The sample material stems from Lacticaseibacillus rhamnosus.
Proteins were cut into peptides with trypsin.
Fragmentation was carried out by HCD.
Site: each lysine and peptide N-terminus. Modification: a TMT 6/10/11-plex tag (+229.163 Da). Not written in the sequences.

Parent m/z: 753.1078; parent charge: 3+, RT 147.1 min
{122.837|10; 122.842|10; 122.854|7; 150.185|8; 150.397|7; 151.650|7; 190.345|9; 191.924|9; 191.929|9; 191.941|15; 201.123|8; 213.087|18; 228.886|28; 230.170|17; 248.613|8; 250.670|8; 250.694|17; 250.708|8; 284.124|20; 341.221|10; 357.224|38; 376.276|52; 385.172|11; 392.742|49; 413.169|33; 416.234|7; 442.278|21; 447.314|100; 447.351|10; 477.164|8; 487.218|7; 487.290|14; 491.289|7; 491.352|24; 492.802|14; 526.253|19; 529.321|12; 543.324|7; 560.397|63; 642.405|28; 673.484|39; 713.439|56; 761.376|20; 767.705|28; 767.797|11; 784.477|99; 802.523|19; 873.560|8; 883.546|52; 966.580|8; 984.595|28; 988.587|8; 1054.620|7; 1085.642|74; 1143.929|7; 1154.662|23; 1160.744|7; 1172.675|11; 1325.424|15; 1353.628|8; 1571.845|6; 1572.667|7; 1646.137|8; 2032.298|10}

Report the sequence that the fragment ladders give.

For the precursor at m/z 753.1078 in charge state 3+, the neutral mass is 2256.302 Da.

Beginning at water plus a proton (19.018), read the y ions from the C-terminus:
y1 376.276: +357.258 = K(+229.16)
y2 447.314: +71.038 = A
y3 560.397: +113.083 = L/I
y4 673.484: +113.087 = L/I
y5 802.523: +129.039 = E
y6 873.560: +71.037 = A
y7 988.587: +115.027 = D
y8 1085.642: +97.055 = P
From: last y ion; to: whole peptide (MH+); difference: 1171.67 = a gap, not read here

b ions, from the N-terminus, starting at a proton (1.007):
b 416.234: +415.227 = possibly W, or A + D, or E + G, after taking off the terminal +229.16 (order not shown)
b 529.321: +113.087 = L/I
b 642.405: +113.084 = L/I
b 713.439: +71.034 = A
b 784.477: +71.038 = A
b 883.546: +99.069 = V
b 984.595: +101.049 = T
b 1172.675: +188.080 = possibly G + M, or S + T (order not shown)

Putting the steps together: <gap 415.227>LLAAVT<gap 188.080>PDAELLAK. This is not a full sequence. Any L could be I.

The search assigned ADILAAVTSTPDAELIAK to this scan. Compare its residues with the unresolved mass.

The gap of 415.227 is (tmt)-AD, calculated 415.227.
The gap of 188.080 is ST, calculated 188.080.
The whole peptide comes to 2256.298 Da, against 2256.302 measured.

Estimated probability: 99%
Peak annotations: 376.28 -> y1, 447.31 -> y2, 560.40 -> y3, 673.48 -> y4, 802.52 -> y5, 873.56 -> y6, 988.59 -> y7, 1085.64 -> y8, 543.32 -> y8^2, 416.23 -> b2, 529.32 -> b3, 642.41 -> b4, 713.44 -> b5, 784.48 -> b6, 883.55 -> b7, 984.60 -> b8, 1172.68 -> b10, 966.58 -> b8-18, 1154.66 -> b10-18, 201.12 -> internal-VT, 213.09 -> internal-PD, 284.12 -> internal-PDA, 385.17 -> internal-TPDA, 413.17 -> internal-PDAE, 526.25 -> internal-PDAEL, 230.17 -> tag ion